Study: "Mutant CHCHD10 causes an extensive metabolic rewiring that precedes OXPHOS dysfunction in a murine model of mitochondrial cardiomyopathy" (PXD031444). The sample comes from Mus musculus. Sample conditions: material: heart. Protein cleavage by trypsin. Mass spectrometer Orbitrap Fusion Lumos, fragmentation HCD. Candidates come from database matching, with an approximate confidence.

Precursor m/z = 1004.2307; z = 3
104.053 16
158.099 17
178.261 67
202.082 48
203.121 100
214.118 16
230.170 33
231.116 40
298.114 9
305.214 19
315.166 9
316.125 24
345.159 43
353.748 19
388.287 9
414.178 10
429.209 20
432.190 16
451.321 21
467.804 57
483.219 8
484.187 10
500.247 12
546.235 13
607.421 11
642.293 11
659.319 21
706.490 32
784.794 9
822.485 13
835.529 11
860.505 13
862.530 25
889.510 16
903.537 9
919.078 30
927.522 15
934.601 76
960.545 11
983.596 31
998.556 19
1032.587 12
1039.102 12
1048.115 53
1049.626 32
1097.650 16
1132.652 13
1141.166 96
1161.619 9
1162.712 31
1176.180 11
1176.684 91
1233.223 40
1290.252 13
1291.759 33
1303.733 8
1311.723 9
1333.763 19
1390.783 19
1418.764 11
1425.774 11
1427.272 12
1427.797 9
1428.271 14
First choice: MVNSNLASVEELK[+304.2071]EIDVEVRK[+304.2071], 0.99
Mods: a TMTpro tag on K13 and a TMTpro tag on K21
Formula: C118[13C]14H226N30[15N]4O42S
Calculated monoisotopic mass: 3009.6666 Da
Mass error: +1.2 ppm
Intensity explained: 80%
Bonds covered: 20 of 20
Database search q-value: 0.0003
Protein: Pyruvate dehydrogenase E1 component subunit alpha, somatic form, mitochondrial (Pdha1, P35486)
Position in protein: 324-344
Taxon: Mus musculus
Observed mass: 3009.670 Da
Peak identities:
104.053 16 imm M
158.099 17 unknown
178.261 67 unknown
202.082 48 NS internal
203.121 100 a2
214.118 16 VN internal
230.170 33 unknown
231.116 40 b2
298.114 9 NSN-H2O internal
305.214 19 intact tag
315.166 9 SNL internal
316.125 24 NSN internal
345.159 43 b3
353.748 19 y3^2
388.287 9 unknown
414.178 10 b4-H2O
429.209 20 NSNL internal
432.190 16 b4
451.321 21 y1
467.804 57 y5^2
483.219 8 unknown
484.187 10 unknown
500.247 12 unknown
546.235 13 b5
607.421 11 y2
642.293 11 b6-NH3
659.319 21 b6
706.490 32 y3
784.794 9 unknown
822.485 13 unknown
835.529 11 y4
860.505 13 unknown
862.530 25 y9^2
889.510 16 y18^3
903.537 9 unknown
919.078 30 y10^2
927.522 15 y19^3
934.601 76 y5
960.545 11 y20^3
983.596 31 y11^2
998.556 19 precursor-NH3^3
1032.587 12 unknown
1039.102 12 y12-H2O^2
1048.115 53 y12^2
1049.626 32 y6
1097.650 16 y13^2
1132.652 13 y14-NH3^2
1141.166 96 y14^2
1161.619 9 unknown
1162.712 31 y7
1176.180 11 unknown
1176.684 91 y15^2
1233.223 40 y16^2
1290.252 13 y17^2
1291.759 33 y8
1303.733 8 unknown
1311.723 9 unknown
1333.763 19 y18^2
1390.783 19 y19^2
1418.764 11 unknown
1425.774 11 unknown
1427.272 12 unknown
1427.797 9 unknown
1428.271 14 unknown